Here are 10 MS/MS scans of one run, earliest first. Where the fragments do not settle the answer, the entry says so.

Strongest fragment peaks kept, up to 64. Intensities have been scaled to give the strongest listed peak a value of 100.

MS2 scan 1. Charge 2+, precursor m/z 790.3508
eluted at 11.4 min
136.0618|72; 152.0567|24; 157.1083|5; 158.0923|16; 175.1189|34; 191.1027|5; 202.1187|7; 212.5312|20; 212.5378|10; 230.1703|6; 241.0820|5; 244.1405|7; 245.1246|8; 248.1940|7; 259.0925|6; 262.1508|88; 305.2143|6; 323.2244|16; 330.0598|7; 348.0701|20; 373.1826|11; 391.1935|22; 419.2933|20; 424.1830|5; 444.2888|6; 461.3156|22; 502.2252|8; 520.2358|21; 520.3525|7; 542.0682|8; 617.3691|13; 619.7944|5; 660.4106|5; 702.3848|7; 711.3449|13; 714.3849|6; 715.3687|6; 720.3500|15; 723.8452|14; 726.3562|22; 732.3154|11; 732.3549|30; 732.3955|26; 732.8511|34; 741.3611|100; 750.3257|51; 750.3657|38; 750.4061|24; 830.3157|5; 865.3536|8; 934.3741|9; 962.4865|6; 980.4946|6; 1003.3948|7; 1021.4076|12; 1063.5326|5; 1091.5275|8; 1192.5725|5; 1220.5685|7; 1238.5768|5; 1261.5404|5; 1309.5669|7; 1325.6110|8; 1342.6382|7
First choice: [TMTpro]-RSS[Phospho]DTEEESR
Estimated probability: 90%
Runners-up: [TMTpro]-RS[Phospho]SDTEEESR (prob. 10%)
The peaks do not settle the modification site.
Annotated peaks (top candidate): 157.1083 y1-H2O | 158.0923 y1-NH3 | 175.1189 y1 | 241.0820 internal EE-H2O | 244.1405 y2-H2O | 245.1246 y2-NH3 | 259.0925 internal EE | 262.1508 y2 | 305.2143 tag ion | 373.1826 y3-H2O | 391.1935 y3 | 461.3156 b1 | 502.2252 y4-H2O | 520.2358 y4 | 520.3525 a2 | 617.3691 b3-H3PO4 | 732.3154 y6-H2O | 732.3955 b4-H3PO4 | 741.3611 precursor-H3PO4^2 | 750.3257 y6 | 865.3536 y7 | 934.3741 y8-H3PO4 | 962.4865 b6-H3PO4 | 1021.4076 y9-H3PO4 | 1091.5275 b7-H3PO4 | 1220.5685 b8-H3PO4

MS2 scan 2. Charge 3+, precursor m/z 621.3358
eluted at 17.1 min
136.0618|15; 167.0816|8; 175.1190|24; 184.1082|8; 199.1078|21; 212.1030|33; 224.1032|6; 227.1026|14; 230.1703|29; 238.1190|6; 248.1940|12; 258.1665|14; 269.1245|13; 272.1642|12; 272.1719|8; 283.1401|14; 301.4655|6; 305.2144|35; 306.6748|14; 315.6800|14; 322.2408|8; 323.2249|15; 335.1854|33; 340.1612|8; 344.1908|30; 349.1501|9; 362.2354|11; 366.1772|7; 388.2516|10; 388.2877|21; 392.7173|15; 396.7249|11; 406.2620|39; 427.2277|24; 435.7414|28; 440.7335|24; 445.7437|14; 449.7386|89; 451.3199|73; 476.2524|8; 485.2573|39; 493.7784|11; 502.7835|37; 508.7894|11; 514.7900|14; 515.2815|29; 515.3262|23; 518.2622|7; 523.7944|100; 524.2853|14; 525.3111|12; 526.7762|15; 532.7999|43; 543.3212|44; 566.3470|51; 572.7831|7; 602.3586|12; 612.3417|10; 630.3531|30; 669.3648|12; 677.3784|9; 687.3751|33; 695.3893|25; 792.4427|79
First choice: [TMTpro]-THSGPNATPEDK[TMTpro]
Estimated probability: 99%
Annotated peaks: 184.1082 internal PN-CO | 199.1078 internal TP | 212.1030 internal PN | 227.1026 internal PE | 269.1245 internal GPN | 272.1642 b2^2 | 283.1401 internal PNA | 305.2144 tag ion | 306.6748 b3-H2O^2 | 315.6800 b3^2 | 335.1854 b4-H2O^2 | 340.1612 internal GPNA | 344.1908 b4^2 | 392.7173 b5^2 | 396.7249 y4^2 | 406.2620 b1 | 440.7335 b6-H2O^2 | 449.7386 b6^2 | 451.3199 y1 | 476.2524 b7-H2O^2 | 485.2573 b7^2 | 515.3262 a2 | 525.3111 b2-H2O | 526.7762 b8-H2O^2 | 543.3212 b2 | 566.3470 y2 | 602.3586 a3 | 612.3417 b3-H2O | 630.3531 b3 | 669.3648 b4-H2O | 677.3784 y3-H2O | 687.3751 b4 | 695.3893 y3 | 792.4427 y4

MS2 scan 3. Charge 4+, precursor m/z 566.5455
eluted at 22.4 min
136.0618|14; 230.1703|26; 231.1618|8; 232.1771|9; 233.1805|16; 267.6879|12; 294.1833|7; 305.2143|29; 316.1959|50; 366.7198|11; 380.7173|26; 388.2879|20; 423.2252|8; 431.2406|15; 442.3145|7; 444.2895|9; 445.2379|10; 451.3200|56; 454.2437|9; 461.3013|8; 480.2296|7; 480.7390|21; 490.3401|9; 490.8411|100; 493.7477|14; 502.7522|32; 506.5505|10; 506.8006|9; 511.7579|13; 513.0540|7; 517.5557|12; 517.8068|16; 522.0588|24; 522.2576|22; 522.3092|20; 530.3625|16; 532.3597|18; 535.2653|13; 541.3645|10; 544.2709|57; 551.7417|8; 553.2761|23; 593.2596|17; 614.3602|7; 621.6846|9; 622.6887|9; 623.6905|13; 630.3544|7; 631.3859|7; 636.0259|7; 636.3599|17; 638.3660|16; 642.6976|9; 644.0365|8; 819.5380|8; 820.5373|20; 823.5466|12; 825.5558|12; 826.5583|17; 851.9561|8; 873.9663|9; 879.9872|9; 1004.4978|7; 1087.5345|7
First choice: [TMTpro]-RTS[Phospho]EEDT[Phospho]PK[TMTpro]K[TMTpro]
Estimated probability: 95%
Runners-up: [TMTpro]-RT[Phospho]SEEDT[Phospho]PK[TMTpro]K[TMTpro] (prob. 5%)
The peaks do not settle the modification site.
Annotated peaks (top candidate): 231.1618 b1^2 | 305.2143 tag ion | 316.1959 b3-H3PO4^2 | 380.7173 b4-H3PO4^2 | 442.3145 y2^2 | 445.2379 b5-H3PO4^2 | 451.3200 y1 | 490.8411 y3^2 | 502.7522 b6-H3PO4^2 | 532.3597 y4-H3PO4^2 | 551.7417 b6^2 | 593.2596 b7-H3PO4^2 | 630.3544 y5-NH3^2 | 631.3859 b3-H3PO4 | 1004.4978 b6-H3PO4

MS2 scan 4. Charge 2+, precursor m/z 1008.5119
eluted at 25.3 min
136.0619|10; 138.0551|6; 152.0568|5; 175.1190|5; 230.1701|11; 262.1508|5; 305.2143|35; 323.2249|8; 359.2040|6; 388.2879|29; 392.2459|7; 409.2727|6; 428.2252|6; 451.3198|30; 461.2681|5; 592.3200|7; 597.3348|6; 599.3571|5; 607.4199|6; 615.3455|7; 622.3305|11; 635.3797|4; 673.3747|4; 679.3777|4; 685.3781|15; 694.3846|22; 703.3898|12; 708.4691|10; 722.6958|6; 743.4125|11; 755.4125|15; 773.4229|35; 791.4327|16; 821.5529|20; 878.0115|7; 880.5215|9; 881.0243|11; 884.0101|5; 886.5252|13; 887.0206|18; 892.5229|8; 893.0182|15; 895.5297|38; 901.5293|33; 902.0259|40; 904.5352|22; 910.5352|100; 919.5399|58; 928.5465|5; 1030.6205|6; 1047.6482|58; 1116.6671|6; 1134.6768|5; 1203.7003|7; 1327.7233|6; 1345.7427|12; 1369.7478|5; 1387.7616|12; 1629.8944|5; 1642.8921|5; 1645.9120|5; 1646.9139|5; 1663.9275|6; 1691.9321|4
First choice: [TMTpro]-SS[Phospho]RSS[Phospho]PELTRK[TMTpro]
Estimated probability: 35%
Runners-up: [TMTpro]-SS[Phospho]RS[Phospho]SPELTRK[TMTpro] (prob. 30%); [TMTpro]-SSRS[Phospho]S[Phospho]PELTRK[TMTpro] (prob. 25%)
The peaks do not settle the modification site.
Annotated peaks (top candidate): 305.2143 tag ion | 392.2459 b1 | 451.3198 y1 | 461.2681 b2-H3PO4 | 607.4199 y2 | 708.4691 y3 | 821.5529 y4 | 1030.6205 y6-NH3 | 1047.6482 y6 | 1116.6671 y7-H3PO4 | 1203.7003 y8-H3PO4

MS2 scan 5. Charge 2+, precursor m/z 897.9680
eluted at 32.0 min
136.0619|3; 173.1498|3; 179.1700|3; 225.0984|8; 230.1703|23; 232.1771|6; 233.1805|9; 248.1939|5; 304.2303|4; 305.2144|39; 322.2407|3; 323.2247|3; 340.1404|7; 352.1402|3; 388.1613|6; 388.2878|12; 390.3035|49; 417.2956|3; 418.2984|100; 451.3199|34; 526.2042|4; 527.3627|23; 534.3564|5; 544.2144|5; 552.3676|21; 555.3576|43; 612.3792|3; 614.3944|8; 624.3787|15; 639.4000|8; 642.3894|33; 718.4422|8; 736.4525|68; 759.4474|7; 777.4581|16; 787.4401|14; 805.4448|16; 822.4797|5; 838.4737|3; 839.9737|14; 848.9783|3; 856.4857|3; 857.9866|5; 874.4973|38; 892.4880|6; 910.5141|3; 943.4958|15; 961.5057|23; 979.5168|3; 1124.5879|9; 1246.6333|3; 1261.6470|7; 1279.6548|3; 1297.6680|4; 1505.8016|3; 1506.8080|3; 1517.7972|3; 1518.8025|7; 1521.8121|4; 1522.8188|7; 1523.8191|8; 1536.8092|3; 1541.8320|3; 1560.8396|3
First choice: [TMTpro]-LHSYSS[Phospho]PSTK[TMTpro]
Estimated probability: 98%
Annotated peaks: 225.0984 internal HS | 305.2144 tag ion | 388.1613 internal HSY | 390.3035 a1 | 418.2984 b1 | 451.3199 y1 | 527.3627 a2 | 534.3564 y2-H2O | 552.3676 y2 | 555.3576 b2 | 614.3944 a3 | 624.3787 b3-H2O | 639.4000 y3 | 642.3894 b3 | 718.4422 y4-H2O | 736.4525 y4 | 777.4581 a4 | 787.4401 b4-H2O | 805.4448 b4 | 848.9783 precursor-H3PO4^2 | 892.4880 b5 | 961.5057 b6-H3PO4 | 1246.6333 b9-H3PO4 | 1279.6548 y9-H3PO4

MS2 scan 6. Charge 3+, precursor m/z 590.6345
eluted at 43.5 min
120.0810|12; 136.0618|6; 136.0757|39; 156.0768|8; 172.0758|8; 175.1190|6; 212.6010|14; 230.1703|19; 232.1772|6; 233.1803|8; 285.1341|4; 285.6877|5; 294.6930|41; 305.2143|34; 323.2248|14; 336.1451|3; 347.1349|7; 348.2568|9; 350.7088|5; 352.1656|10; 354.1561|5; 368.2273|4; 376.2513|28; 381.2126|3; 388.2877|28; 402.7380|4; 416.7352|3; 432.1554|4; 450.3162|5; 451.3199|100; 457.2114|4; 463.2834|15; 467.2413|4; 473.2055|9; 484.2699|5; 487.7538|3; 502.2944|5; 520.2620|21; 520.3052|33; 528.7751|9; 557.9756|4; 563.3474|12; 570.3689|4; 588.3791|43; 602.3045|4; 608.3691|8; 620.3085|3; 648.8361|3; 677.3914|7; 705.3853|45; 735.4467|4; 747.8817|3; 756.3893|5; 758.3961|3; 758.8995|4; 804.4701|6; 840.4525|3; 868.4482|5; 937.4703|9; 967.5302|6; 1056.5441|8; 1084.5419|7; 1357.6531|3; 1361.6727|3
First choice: [TMTpro]-ASGANYS[Phospho]FHK[TMTpro]
Estimated probability: 99%
Annotated peaks: 120.0810 immonium F | 136.0757 immonium Y | 285.1341 internal FH | 294.6930 y2^2 | 305.2143 tag ion | 348.2568 a1 | 368.2273 y3^2 | 376.2513 b1 | 402.7380 y4-H3PO4^2 | 451.3199 y1 | 463.2834 b2 | 484.2699 y5-H3PO4^2 | 502.2944 b3-H2O | 520.3052 b3 | 557.9756 precursor-H3PO4^3 | 570.3689 y2-H2O | 588.3791 y2 | 648.8361 y9-H3PO4^2 | 677.3914 a5 | 705.3853 b5 | 735.4467 y3 | 804.4701 y4-H3PO4 | 840.4525 a6 | 868.4482 b6 | 937.4703 b7-H3PO4 | 967.5302 y5-H3PO4 | 1084.5419 b8-H3PO4

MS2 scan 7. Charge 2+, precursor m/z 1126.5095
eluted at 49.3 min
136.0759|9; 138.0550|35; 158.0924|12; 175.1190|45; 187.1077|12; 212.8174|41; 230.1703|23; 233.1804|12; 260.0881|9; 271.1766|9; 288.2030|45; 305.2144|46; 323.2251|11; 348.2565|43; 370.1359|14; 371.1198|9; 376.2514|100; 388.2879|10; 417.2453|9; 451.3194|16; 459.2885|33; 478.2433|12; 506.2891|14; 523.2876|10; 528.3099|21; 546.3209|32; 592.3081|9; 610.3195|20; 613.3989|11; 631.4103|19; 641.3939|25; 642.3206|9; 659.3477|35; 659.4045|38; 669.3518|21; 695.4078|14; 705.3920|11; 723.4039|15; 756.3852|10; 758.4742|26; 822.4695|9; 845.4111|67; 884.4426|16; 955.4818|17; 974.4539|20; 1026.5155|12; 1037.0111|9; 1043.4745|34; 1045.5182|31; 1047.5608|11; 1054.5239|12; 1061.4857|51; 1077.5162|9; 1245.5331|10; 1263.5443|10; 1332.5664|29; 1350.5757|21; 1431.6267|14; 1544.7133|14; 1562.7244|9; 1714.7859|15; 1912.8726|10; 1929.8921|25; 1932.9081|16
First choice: [TMTpro]-AM[Oxidation]SLVS[Phospho]SDSEGEQNELR
Estimated probability: 85%
Runners-up: [TMTpro]-AM[Oxidation]SLVSS[Phospho]DSEGEQNELR (prob. 10%)
The peaks do not settle the modification site.
Annotated peaks (top candidate): 158.0924 y1-NH3 | 175.1190 y1 | 271.1766 y2-NH3 | 288.2030 y2 | 305.2144 tag ion | 348.2565 a1 | 376.2514 b1 | 417.2453 y3 | 459.2885 b2-CH4SO | 523.2876 b2 | 546.3209 b3-CH4SO | 592.3081 b3-H2O | 610.3195 b3 | 642.3206 y5-NH3 | 659.3477 y5 | 659.4045 b4-CH4SO | 695.4078 a4 | 705.3920 b4-H2O | 723.4039 b4 | 758.4742 b5-CH4SO | 822.4695 b5 | 845.4111 y7 | 974.4539 y8 | 1043.4745 y9-H2O | 1061.4857 y9 | 1077.5162 precursor-H3PO4^2 | 1245.5331 y11-H2O | 1263.5443 y11 | 1332.5664 y12-H3PO4 | 1431.6267 y13-H3PO4 | 1544.7133 y14-H3PO4

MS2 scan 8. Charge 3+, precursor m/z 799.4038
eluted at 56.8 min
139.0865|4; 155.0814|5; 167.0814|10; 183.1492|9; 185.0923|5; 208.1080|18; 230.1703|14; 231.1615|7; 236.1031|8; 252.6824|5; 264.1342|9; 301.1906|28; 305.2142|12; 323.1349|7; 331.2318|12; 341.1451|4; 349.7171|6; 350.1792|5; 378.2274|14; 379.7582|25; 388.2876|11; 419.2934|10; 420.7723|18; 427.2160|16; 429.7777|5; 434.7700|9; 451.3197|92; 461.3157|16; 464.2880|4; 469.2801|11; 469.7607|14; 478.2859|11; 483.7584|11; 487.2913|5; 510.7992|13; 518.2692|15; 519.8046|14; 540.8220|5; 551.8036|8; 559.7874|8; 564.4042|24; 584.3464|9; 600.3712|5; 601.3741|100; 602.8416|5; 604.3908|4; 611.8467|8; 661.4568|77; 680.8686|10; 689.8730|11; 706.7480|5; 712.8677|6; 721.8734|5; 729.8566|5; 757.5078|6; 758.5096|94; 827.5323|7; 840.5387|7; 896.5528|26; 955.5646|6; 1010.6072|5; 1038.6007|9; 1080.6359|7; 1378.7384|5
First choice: [TMTpro]-RAS[Phospho]PGLSM[Oxidation]PSSS[Phospho]PPIK[TMTpro]
Estimated probability: 80%
Runners-up: [TMTpro]-RAS[Phospho]PGLSM[Oxidation]PSS[Phospho]SPPIK[TMTpro] (prob. 10%); [TMTpro]-RAS[Phospho]PGLSM[Oxidation]PS[Phospho]SSPPIK[TMTpro] (prob. 10%)
The peaks do not settle the modification site.
Annotated peaks (top candidate): 155.0814 internal PG | 167.0814 internal PS-H2O | 185.0923 internal PS | 231.1615 b1^2 | 301.1906 b3-H3PO4^2 | 305.2142 tag ion | 331.2318 y3^2 | 349.7171 b4-H3PO4^2 | 350.1792 b3^2 | 378.2274 b5-H3PO4^2 | 379.7582 y4^2 | 427.2160 b5^2 | 434.7700 b6-H3PO4^2 | 451.3197 y1 | 461.3157 b1 | 478.2859 b7-H3PO4^2 | 483.7584 b6^2 | 518.2692 b7-H2O^2 | 551.8036 b8-H3PO4^2 | 564.4042 y2 | 601.3741 b3-H3PO4 | 661.4568 y3 | 758.5096 y4 | 827.5323 y5-H3PO4 | 955.5646 b7-H3PO4

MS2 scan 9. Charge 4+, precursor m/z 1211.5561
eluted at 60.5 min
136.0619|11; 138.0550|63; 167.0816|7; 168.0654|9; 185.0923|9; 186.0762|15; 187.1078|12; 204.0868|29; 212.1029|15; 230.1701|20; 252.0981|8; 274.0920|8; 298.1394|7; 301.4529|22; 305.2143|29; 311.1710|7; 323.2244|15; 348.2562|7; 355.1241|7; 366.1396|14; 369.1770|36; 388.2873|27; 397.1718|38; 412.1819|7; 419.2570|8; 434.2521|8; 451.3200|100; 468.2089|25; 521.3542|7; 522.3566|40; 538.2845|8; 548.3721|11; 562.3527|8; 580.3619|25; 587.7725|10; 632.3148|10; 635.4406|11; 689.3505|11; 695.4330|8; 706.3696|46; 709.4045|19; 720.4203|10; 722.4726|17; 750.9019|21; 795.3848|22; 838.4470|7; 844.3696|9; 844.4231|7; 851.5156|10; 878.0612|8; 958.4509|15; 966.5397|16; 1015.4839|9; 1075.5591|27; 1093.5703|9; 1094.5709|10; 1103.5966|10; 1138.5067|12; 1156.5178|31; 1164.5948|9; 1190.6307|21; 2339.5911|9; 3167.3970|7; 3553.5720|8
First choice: [TMTpro]-NTADHDES[Phospho]PPRT[Phospho]PTGNAPSSESDIDISSPNVSHDESIAK[TMTpro]
Estimated probability: 40%
Runners-up: [TMTpro]-NTADHDESPPRT[Phospho]PTGNAPSSESDIDISS[Phospho]PNVSHDESIAK[TMTpro] (prob. 5%); [TMTpro]-NTADHDES[Phospho]PPRTPTGNAPSSESDIDISS[Phospho]PNVSHDESIAK[TMTpro] (prob. 5%)
The peaks do not settle the modification site.
Annotated peaks (top candidate): 305.2143 tag ion | 311.1710 internal PNV | 419.2570 b1 | 451.3200 y1 | 522.3566 y2 | 635.4406 y3 | 706.3696 b4 | 722.4726 y4 | 750.9019 y11^2 | 844.3696 b12-H3PO4^2 | 851.5156 y5 | 958.4509 b6 | 966.5397 y6 | 1103.5966 y7 | 1156.5178 b8-H3PO4 | 1190.6307 y8

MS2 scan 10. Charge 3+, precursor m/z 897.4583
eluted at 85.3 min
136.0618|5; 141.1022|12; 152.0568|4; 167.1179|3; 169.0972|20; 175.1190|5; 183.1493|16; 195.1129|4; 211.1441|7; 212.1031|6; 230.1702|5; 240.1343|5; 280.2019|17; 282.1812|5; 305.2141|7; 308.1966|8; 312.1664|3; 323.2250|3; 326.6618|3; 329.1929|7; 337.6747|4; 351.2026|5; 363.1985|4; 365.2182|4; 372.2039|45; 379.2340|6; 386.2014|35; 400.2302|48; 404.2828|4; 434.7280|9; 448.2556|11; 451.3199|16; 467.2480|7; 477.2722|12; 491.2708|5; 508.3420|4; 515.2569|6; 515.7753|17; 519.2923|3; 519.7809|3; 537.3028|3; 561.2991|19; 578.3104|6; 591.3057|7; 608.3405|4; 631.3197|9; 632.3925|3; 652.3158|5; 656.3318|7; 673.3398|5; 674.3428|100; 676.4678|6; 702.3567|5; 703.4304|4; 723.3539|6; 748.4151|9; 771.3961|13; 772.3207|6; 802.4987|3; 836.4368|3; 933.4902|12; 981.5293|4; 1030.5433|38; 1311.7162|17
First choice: [TMTpro]-GDGGT[Phospho]PPIGTAAPALPPLAHDAPGR
Estimated probability: 99%
Annotated peaks: 141.1022 internal AP-CO | 167.1179 internal PP-CO | 169.0972 internal AP | 175.1190 y1 | 183.1493 internal PI-CO | 195.1129 internal PP | 211.1441 internal PI | 240.1343 internal AAP | 282.1812 internal PAL | 305.2141 tag ion | 308.1966 internal PPI | 312.1664 y3-NH3 | 326.6618 y6^2 | 329.1929 y3 | 365.2182 internal PPIG | 379.2340 internal PALP | 400.2302 y4 | 467.2480 y9^2 | 515.2569 y5 | 515.7753 y10^2 | 537.3028 internal PPIGTA | 591.3057 b4 | 631.3197 internal PPLAHD | 652.3158 y6 | 674.3428 b5-H3PO4 | 723.3539 y7 | 771.3961 b6-H3PO4 | 772.3207 b5 | 836.4368 y8 | 933.4902 y9 | 981.5293 b8-H3PO4 | 1030.5433 y10 | 1311.7162 y13

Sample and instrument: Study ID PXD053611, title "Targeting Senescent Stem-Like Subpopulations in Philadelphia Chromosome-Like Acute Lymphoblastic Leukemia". The specimen is from Mus musculus. The study looks for mechanisms of therapeutic escape in CRLF2-rearranged Ph-like acute lymphoblastic leukemia patient-derived xenografts treated in vivo with the JAK inhibitor ruxolitinib. Leukemia cells harvested at five treatment timepoints from two xenograft models were combined in one TMT16 phosphoproteomics pool. The pool was fractionated, and each run is one fraction. Sample details: run type: fraction series; material: leukemia cells from xenograft; health: CRLF2-rearranged Ph-like B-cell acute lymphoblastic leukemia; treatment: ruxolitinib in vivo; extract: TiO2 phosphopeptide enrichment; mixed channels: ruxolitinib 0, 3, 7, 28, 56 days in two xenograft models; fraction: 2. Enzymatic digestion was performed using trypsin. Run on Q Exactive HF, fragmented with HCD.